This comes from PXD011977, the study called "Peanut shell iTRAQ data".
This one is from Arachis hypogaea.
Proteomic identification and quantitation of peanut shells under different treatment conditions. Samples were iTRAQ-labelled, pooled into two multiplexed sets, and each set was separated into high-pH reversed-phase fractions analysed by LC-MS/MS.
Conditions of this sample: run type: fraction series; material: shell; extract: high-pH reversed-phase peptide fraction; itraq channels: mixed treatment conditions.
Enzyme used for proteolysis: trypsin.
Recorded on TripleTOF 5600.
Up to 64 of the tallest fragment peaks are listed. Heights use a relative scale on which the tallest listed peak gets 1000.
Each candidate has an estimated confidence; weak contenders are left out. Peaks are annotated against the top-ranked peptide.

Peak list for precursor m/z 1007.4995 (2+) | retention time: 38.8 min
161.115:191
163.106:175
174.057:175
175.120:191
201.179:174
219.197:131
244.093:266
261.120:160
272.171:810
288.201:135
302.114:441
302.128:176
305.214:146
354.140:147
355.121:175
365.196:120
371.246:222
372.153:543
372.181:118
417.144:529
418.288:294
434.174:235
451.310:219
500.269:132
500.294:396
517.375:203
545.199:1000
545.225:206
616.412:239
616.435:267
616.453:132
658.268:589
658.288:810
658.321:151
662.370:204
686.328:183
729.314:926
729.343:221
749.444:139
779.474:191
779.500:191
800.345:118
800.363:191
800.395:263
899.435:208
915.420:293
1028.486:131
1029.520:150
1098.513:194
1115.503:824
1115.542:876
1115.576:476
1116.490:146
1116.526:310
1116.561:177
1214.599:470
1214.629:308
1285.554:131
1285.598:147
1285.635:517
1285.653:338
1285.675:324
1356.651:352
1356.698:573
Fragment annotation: {"b1": 174.057, "y1": 175.120, "internal-QD": 244.093, "y2": 272.171, "b2": 302.114, "y3": 371.246, "internal-QDQ": 372.153, "b3": 417.144, "b4": 545.199, "b5": 658.288, "b6": 729.314, "b7": 800.363, "b8": 899.435, "y8": 915.420, "y9": 1028.486, "y10-NH3": 1098.513, "y10": 1115.542, "y11": 1214.599, "y12": 1285.635, "y13": 1356.698}
First choice: (ac)-MQDQLAAVSLNDADEVPR
Probability correct: 0.99
Modifications: acetylation on the N-terminus
Calculated monoisotopic mass: 2012.9473 Da
Share of listed intensity explained: 48%
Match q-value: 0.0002
Protein: asparagine--tRNA ligase (Ahy_B03g064722, A0A445A062)